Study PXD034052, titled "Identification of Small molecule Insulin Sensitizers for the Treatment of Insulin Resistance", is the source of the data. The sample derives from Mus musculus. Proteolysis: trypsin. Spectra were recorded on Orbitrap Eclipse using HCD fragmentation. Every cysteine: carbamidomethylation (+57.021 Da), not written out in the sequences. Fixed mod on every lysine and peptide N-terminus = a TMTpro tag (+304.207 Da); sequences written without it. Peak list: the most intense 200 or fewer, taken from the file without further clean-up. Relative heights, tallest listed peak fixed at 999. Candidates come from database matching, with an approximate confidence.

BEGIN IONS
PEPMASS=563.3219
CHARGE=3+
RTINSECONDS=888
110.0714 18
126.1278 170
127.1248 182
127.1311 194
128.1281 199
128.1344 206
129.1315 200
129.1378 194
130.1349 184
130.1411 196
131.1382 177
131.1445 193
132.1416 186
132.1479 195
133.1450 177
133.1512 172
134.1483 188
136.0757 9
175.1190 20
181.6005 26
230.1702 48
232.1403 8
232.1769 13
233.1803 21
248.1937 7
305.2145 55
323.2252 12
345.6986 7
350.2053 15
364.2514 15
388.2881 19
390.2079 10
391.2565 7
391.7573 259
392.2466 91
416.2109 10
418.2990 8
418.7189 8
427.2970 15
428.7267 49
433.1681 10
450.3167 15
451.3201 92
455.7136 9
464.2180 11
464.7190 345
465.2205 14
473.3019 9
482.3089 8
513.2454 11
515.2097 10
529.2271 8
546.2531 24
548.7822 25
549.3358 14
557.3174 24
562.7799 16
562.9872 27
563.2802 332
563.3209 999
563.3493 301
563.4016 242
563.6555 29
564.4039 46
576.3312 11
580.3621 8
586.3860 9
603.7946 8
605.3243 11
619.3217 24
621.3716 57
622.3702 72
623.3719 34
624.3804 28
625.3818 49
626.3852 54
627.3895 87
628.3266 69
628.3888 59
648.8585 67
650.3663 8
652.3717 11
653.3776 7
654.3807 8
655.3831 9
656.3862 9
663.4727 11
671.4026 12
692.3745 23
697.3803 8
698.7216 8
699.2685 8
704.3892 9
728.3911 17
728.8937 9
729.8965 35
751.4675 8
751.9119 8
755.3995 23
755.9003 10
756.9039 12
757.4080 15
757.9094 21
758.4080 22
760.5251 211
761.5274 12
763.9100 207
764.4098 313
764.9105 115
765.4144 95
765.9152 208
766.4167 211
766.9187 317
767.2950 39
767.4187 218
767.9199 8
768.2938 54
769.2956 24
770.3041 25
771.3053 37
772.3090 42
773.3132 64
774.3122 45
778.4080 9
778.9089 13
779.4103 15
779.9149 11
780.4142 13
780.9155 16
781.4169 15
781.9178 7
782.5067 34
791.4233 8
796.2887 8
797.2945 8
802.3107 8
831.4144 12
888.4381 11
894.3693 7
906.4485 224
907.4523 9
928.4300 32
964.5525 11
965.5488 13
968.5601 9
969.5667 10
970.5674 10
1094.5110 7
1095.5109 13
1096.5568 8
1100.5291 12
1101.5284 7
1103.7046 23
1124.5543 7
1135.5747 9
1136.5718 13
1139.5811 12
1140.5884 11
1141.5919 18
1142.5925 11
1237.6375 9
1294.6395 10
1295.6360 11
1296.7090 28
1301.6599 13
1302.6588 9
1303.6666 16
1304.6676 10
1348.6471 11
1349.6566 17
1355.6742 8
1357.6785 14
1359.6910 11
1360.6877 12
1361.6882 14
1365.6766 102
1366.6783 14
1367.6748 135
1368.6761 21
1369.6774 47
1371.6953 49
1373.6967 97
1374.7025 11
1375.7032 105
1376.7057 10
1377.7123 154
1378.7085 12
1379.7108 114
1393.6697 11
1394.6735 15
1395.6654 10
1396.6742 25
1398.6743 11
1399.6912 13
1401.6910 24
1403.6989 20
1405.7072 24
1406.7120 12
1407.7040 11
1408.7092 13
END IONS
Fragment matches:
451.32,y1 +K
663.47,y3 +VL
760.53,y4 +P
1296.71,y9
648.86,y9(2+)
392.25,b1 +S
576.33,b3 +PS
704.39,b4 +Q
791.42,b5 +S
928.43,b6 +D(na)
1124.55,b8 +PV
1237.64,b9 +L
364.25,a1
1096.56,a8
557.32,precursor-H2O(3+)
563.32,precursor(3+)
305.21,whole tag
126.13,tag reporter
127.12,tag reporter
127.13,tag reporter
128.13,tag reporter
128.13,tag reporter
129.13,tag reporter
129.14,tag reporter
130.13,tag reporter
130.14,tag reporter
131.14,tag reporter
131.14,tag reporter
132.14,tag reporter
132.15,tag reporter
133.15,tag reporter
133.15,tag reporter
134.15,tag reporter
563.66,precursor(3+) isotope
761.53,y4 isotope
Possible identities:
  SPSQSDPVLK and a sodium ion in place of a proton (+21.982 Da), position not fixed by the fragments (40%)
Neutral mass: 1686.944 Da